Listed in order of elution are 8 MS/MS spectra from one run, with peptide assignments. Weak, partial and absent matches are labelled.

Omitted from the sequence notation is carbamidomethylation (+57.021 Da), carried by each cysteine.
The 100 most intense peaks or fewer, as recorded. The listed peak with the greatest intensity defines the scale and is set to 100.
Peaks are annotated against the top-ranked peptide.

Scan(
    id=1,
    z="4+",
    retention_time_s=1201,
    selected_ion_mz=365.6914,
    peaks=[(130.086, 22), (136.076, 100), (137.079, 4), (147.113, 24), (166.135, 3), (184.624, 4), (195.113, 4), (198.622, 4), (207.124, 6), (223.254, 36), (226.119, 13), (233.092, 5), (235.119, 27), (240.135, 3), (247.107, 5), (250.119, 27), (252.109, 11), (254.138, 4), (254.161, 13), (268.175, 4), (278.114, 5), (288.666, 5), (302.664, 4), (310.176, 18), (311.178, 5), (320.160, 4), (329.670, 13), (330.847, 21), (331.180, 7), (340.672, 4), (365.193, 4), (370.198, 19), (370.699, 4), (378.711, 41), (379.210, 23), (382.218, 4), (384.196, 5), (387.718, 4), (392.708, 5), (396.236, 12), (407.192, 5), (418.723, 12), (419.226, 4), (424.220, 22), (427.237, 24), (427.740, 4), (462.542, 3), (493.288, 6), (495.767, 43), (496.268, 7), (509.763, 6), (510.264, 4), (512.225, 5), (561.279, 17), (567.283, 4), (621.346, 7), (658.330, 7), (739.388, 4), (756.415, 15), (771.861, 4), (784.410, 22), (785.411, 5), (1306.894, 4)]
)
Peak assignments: 147.113 -> y1 +K, 310.176 -> y2 +Y, 424.220 -> y3 +N, 561.279 -> y4 +H, 658.330 -> y5 +P, 329.670 -> y5++, 384.196 -> b9+++, 130.086 -> y1-NH3, 407.192 -> y3-NH3, 240.135 -> b2-H2O, 396.236 -> b3-H2O, 198.622 -> b3-H2O++, 493.288 -> b4-H2O, 621.346 -> b5-H2O, 784.410 -> b6-H2O, 392.708 -> b6-H2O++, 509.763 -> b8-H2O++, 567.283 -> b9-NH3++, 207.124 -> internal PH-CO, 226.119 -> internal PQ, 235.119 -> internal PH, 250.119 -> internal NY-CO, 252.109 -> internal HN, 254.161 -> internal RP, 278.114 -> internal NY, 382.218 -> internal RPQ, 512.225 -> internal YPHN, 136.076 -> Imm-Y, 137.079 -> Imm-Y M+1, 311.178 -> y2 M+1, 510.264 -> b8-H2O++ M+1, 785.411 -> b6-H2O M+1
Interpretation: EKRPQYPHNYK [very strong]
Bond coverage: 5 of 10
From protein: Cellulose synthase-like protein H1 (KK1_034954, A0A151RM83)
Neutral mass: 1458.736 Da

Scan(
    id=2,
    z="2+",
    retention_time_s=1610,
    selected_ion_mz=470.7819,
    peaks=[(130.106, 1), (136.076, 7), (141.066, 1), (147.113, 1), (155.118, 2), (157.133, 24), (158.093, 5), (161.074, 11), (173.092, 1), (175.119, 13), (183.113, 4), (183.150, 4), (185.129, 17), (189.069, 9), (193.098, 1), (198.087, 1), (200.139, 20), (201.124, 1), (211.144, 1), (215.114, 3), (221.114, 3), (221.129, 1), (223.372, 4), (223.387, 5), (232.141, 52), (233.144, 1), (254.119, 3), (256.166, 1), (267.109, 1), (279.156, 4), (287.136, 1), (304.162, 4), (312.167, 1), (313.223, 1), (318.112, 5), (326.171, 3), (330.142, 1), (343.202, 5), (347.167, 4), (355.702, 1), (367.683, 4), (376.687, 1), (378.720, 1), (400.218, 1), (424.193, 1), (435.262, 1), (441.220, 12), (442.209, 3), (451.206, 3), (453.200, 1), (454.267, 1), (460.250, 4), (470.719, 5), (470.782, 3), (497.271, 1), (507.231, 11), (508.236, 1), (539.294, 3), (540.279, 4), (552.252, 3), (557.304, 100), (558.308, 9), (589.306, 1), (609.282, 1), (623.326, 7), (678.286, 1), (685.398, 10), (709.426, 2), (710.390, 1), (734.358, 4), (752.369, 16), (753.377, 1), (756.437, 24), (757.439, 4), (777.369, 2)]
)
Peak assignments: no ion series assigned
Interpretation: no confident match
Neutral mass: 939.549 Da

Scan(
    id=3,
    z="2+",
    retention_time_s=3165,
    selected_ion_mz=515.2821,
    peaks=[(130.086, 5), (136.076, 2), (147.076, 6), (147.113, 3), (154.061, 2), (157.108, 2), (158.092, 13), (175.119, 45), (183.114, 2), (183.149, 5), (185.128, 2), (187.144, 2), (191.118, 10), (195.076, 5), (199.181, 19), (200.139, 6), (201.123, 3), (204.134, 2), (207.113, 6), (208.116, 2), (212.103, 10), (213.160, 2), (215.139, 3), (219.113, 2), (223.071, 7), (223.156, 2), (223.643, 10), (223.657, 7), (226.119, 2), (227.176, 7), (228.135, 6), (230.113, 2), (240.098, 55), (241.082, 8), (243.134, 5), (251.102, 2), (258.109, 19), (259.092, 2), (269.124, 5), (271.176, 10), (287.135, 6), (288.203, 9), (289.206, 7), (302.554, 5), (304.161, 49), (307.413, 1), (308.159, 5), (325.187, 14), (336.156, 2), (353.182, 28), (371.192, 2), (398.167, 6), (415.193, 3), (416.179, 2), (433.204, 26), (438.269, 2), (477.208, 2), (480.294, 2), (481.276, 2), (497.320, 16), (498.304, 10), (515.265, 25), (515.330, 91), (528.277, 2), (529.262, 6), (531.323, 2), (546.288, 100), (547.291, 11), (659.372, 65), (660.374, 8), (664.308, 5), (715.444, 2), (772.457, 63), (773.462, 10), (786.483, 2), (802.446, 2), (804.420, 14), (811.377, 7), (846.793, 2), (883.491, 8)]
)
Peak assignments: 175.119 -> y1 +R, 304.161 -> y2 +E, 433.204 -> y3 +E, 546.288 -> y4 +L, 659.372 -> y5 +I, 772.457 -> y6 +L, 258.109 -> b2 +EQ, 371.192 -> b3 +L, 157.108 -> y1-H2O, 158.092 -> y1-NH3, 287.135 -> y2-NH3, 415.193 -> y3-H2O, 416.179 -> y3-NH3, 528.277 -> y4-H2O, 529.262 -> y4-NH3, 883.491 -> y7-NH3, 240.098 -> b2-H2O, 241.082 -> b2-NH3, 353.182 -> b3-H2O, 230.113 -> a2, 199.181 -> internal LI-CO, 215.139 -> internal LE-CO, 227.176 -> internal LI, 243.134 -> internal LE, 259.092 -> internal EE, 547.291 -> y4 M+1, 660.374 -> y5 M+1, 773.462 -> y6 M+1
Interpretation: EQLILEER [very strong]
Bond coverage: 6 of 7
From protein: Branched-chain-amino-acid aminotransferase-like protein 2 (KK1_010501, A0A151TVZ7)
Neutral mass: 1028.550 Da

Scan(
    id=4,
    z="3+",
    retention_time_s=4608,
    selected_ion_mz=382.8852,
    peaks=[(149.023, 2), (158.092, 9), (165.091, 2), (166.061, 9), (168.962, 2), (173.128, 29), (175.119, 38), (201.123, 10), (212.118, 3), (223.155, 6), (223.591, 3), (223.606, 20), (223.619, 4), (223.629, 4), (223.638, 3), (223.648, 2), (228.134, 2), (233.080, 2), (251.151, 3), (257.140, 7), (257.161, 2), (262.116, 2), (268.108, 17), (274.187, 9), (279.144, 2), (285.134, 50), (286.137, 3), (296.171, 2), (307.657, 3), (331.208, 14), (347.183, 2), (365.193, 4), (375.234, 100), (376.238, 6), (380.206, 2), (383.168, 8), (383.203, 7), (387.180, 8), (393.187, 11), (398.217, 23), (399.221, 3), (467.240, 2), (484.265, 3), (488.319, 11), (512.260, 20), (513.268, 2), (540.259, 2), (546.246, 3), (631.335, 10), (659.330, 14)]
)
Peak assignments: no ion series assigned
Interpretation: unidentified
Neutral mass: 1145.634 Da

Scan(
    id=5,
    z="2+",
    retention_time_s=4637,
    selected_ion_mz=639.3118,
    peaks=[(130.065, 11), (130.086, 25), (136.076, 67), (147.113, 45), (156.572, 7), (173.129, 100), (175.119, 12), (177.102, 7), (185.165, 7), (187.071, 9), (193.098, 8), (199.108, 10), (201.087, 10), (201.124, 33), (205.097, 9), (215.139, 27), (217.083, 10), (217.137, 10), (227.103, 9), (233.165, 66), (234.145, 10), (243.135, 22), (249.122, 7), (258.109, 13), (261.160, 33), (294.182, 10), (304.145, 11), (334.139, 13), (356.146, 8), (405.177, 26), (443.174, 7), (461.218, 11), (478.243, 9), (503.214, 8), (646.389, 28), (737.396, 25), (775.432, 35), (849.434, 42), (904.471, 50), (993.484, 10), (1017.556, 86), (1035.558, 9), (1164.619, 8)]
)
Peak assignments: no ion series assigned
Interpretation: unidentified
Neutral mass: 1276.609 Da

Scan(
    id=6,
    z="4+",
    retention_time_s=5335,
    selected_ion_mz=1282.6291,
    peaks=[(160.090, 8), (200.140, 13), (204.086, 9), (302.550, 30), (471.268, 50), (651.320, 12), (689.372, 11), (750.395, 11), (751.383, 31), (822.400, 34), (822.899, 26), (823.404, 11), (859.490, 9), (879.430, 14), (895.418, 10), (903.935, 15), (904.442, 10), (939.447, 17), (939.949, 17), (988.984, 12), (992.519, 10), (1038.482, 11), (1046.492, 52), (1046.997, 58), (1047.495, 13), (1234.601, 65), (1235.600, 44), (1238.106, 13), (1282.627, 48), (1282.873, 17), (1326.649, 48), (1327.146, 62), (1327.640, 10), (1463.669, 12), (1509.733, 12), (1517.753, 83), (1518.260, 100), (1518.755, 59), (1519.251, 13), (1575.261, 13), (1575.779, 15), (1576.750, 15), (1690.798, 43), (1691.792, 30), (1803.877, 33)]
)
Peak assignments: no ion series assigned
Interpretation: none found
Neutral mass: 5126.487 Da

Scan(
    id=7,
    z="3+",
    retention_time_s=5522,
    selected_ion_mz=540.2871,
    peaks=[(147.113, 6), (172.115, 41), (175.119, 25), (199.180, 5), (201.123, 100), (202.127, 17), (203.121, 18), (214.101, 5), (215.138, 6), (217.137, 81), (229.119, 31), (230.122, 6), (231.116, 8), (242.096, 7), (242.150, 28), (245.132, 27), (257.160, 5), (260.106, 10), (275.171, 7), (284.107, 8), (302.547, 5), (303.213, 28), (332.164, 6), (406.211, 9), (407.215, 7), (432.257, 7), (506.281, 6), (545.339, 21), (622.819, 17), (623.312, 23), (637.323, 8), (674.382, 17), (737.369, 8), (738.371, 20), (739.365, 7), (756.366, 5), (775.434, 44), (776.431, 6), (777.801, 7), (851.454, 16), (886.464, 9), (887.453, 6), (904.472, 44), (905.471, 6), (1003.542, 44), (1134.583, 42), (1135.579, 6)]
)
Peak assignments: no ion series assigned
Interpretation: none found
Neutral mass: 1617.839 Da

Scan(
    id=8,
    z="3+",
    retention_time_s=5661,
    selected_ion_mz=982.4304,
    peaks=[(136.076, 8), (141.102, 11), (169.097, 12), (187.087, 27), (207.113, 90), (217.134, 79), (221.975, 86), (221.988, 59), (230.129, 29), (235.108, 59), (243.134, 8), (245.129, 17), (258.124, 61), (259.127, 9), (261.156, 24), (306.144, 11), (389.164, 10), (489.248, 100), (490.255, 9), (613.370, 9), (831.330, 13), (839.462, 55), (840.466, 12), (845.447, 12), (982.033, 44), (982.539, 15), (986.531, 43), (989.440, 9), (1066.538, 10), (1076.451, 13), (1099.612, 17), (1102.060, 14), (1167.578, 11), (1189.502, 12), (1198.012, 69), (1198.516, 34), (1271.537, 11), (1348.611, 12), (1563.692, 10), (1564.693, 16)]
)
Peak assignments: no ion series assigned
Interpretation: unknown
Neutral mass: 2944.269 Da

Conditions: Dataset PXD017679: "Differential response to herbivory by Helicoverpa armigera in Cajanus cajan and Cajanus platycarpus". The sample was taken from Cajanus cajan. Recorded for this sample: material: leaf. Digested with trypsin. Analysis was carried out on Q Exactive HF.